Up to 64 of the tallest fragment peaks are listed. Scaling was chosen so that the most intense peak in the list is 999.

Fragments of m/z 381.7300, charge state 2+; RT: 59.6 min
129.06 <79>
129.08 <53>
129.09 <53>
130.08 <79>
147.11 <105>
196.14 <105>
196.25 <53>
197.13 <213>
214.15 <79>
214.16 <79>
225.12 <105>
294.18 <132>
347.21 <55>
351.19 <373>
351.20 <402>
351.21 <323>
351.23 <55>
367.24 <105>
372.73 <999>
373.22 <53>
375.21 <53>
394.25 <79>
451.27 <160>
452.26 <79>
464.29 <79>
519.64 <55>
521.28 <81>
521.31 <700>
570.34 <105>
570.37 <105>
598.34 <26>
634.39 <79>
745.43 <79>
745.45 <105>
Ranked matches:
1) QIGLGFK: confident
Modified residues: none
Theoretical neutral mass: 761.4436 Da
Precursor error: +2.5 ppm
Cleavages seen: 5 of 6
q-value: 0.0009
Protein's organism: Chlamydomonas reinhardtii
Observed mass: 761.445 Da
Fragment matches:
130.08 → y1-NH3
214.16 → a2
225.12 → b2-NH3
294.18 → y2
351.20 → y3
372.73 → precursor-H2O 2+
373.22 → precursor-NH3 2+
375.21 → GLGF internal
451.27 → b5-H2O
464.29 → y4
521.31 → y5
598.34 → b6-H2O
634.39 → y6

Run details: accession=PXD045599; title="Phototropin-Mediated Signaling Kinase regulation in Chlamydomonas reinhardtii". The sample derives from Chlamydomonas reinhardtii. The digestion used trypsin. Run on TripleTOF 5600.